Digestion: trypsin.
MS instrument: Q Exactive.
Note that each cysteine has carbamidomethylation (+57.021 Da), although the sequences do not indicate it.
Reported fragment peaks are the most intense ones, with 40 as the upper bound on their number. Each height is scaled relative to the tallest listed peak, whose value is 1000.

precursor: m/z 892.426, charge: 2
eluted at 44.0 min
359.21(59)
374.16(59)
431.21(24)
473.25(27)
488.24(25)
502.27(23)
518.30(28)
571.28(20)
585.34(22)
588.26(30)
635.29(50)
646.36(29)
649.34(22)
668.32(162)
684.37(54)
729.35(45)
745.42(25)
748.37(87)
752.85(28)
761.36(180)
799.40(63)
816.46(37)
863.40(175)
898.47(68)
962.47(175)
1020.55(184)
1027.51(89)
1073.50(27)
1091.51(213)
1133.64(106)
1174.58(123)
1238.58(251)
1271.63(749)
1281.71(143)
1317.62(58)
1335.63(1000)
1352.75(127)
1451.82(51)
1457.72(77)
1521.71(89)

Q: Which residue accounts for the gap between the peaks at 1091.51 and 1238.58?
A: The spacing comes out at 147.07. That corresponds to phenylalanine (F), residue mass 147.07.

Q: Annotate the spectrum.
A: y3 +PSR at 359.21 | y5 +M[+15.9949]E at 635.29 | y6 +I at 748.37 | y7 +D at 863.40 | y8 +V at 962.47 | y9 +E at 1091.51 | y10 +F at 1238.58 | y11 +P at 1335.63 | y11(2+) at 668.32 | y12 +W at 1521.71 | y12(2+) at 761.36 | y6-64 at 684.37 | y7-64 at 799.40 | y8-64 at 898.47 | y9-64 at 1027.51 | y9-18 at 1073.50 | y10-64 at 1174.58 | y11-64 at 1271.63 | y11-18 at 1317.62 | y12-64 at 1457.72 | y12-17(2+) at 752.85 | b3-18 at 431.21

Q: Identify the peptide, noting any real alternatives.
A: YVWPFEVDIM[+15.9949]EPSR
Match confidence: firm
Apparently also in the isolation window: LAM[+15.9949]VAFLGFAVQAAATGK, charge 2, m/z 891.49; its peaks: b5 at 502.27 | y6 at 518.30 | y7 at 646.36 | b6 at 649.34 | y8 at 745.42 | y9 at 816.46 | y11 at 1020.55 | y12 at 1133.64